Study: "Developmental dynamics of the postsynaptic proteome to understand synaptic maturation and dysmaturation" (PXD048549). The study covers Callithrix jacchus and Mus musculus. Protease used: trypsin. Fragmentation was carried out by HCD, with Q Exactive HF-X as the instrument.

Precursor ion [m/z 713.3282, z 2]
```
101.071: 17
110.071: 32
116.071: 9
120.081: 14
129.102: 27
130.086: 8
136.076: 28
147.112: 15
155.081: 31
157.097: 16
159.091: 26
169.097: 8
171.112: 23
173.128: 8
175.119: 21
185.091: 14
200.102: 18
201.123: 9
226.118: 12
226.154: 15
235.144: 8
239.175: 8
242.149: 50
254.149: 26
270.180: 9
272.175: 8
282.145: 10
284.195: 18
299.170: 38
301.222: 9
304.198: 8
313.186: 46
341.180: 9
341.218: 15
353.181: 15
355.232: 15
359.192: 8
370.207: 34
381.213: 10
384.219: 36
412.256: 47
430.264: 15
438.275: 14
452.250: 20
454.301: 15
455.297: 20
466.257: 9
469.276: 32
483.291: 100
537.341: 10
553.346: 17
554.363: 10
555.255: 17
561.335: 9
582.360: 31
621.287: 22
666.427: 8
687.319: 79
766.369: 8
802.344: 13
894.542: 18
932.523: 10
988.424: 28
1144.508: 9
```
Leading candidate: PSPGVWDPNWDR
Certainty: almost certain, 99%
Not ruled out: -
Mods: none
Chemical formula: C65H88N18O19
Cleavages seen: 6 of 11
Organism: Callithrix jacchus
Measured neutral mass: 1424.642 Da
Order not shown by the fragments: P1-S2, G4-V5, P8-D11
Identified fragments:
m/z 687.319: y5
m/z 988.424: y7
m/z 159.091: Imm-W
m/z 254.149: a3
m/z 621.287: y10^2+
m/z 175.119: y1
m/z 555.255: int. PGVWD
m/z 157.097: a2
m/z 185.091: b2
m/z 802.344: y6
m/z 282.145: b3
m/z 1144.508: y9
m/z 341.180: int. SPGV